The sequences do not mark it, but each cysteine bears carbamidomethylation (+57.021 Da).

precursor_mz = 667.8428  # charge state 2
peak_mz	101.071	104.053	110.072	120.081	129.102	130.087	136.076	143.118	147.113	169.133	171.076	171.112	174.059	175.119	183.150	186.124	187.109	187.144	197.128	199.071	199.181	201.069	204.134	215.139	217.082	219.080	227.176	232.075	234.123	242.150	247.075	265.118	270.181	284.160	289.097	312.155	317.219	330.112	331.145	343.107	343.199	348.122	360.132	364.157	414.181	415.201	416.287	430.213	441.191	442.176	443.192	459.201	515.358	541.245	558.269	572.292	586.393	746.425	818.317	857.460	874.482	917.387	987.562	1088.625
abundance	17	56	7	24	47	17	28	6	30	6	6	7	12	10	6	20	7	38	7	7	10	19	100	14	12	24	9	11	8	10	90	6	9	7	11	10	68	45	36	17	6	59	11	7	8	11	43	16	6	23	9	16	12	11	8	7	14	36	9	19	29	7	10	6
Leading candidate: MDTLQCAVVLGK, 0.99
Theoretical neutral mass: 1333.6734 Da; Error: -1.8 ppm; Backbone bonds with an ion: 10 of 11
Peak identities: 147.11 y1+ | 204.13 y2+ | 317.22 y3+ | 416.29 y4+ | 515.36 y5+ | 586.39 y6+ | 746.43 y7+ | 874.48 y8+ | 987.56 y9+ | 247.08 b2+ | 348.12 b3+ | 129.10 y1-H2O+ | 130.09 y1-NH3+ | 186.12 y2-H2O+ | 187.11 y2-NH3+ | 857.46 y8-NH3+ | 330.11 b3-H2O+ | 443.19 b4-H2O+ | 219.08 a2+ | 143.12 internal AV-CO | 171.11 internal AV | 187.14 internal TL-CO | 197.13 internal TL-H2O | 199.07 internal DT-H2O | 215.14 internal TL | 217.08 internal DT | 232.08 internal CA | 242.15 internal LQ | 270.18 internal AVV | 289.10 internal QC | 331.15 internal CAV | 343.20 internal TLQ | 360.13 internal QCA | 430.21 internal CAVV | 459.20 internal QCAV | 101.07 imm(Q) | 104.05 imm(M)

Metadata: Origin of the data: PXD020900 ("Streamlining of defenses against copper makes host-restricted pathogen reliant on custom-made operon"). Material from Bordetella bronchiseptica was analysed. Enzyme: trypsin. Analysis was carried out on Q Exactive.